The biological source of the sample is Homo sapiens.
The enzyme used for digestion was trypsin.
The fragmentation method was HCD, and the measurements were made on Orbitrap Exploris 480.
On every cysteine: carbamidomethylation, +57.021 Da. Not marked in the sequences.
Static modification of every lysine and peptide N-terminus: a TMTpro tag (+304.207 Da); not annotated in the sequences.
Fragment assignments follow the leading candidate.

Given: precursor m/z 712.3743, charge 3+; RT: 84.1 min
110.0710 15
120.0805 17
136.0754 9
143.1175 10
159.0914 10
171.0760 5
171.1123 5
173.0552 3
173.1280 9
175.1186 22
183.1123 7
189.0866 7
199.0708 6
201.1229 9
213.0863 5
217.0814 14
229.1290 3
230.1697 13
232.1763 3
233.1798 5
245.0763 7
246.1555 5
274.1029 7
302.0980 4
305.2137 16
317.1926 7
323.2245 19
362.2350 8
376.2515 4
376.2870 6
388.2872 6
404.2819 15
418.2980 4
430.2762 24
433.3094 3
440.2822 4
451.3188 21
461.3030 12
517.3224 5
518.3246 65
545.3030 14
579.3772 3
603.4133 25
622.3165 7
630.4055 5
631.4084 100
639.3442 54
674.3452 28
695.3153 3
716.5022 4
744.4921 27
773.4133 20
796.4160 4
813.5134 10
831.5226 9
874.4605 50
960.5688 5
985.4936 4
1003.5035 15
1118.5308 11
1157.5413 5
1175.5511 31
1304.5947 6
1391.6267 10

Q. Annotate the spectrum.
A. 175.1186: y1 +R; 246.1555: y2 +A; 317.1926: y3 +A; 430.2762: y4 +I; 545.3030: y5 +D; 674.3452: y6 +E; 773.4133: y7 +V; 874.4605: y8 +T; 1003.5035: y9 +E; 1118.5308: y10 +N(deam); 1175.5511: y11 +G; 1304.5947: y12 +E; 1391.6267: y13 +S; 362.2350: b1 +G; 461.3030: b2 +V; 518.3246: b3 +G; 631.4084: b4 +I; 744.4921: b5 +I; 831.5226: b6 +S; 960.5688: b7 +E; 229.1290: y2-17; 985.4936: y9-18; 1157.5413: y11-18; 813.5134: b6-18; 433.3094: a2; 603.4133: a4; 716.5022: a5; 143.1175: internal GI-28; 171.1123: internal GI; 173.0552: internal GN(deam); 173.1280: internal IS-28; 183.1123: internal IS-18; 189.0866: internal SE-28; 199.0708: internal SE-18; 201.1229: internal IS; 217.0814: internal SE; 245.0763: internal N(deam)E; 274.1029: internal SEG; 302.0980: internal EGN(deam); 305.2137: cleaved tag

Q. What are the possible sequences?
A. GVGIISEGN(deam)ETVEDIAAR 99%

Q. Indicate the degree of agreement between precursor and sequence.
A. The m/z should be 712.3766 in theory, so the error is -3.2 ppm.

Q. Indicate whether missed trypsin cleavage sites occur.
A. No missed sites.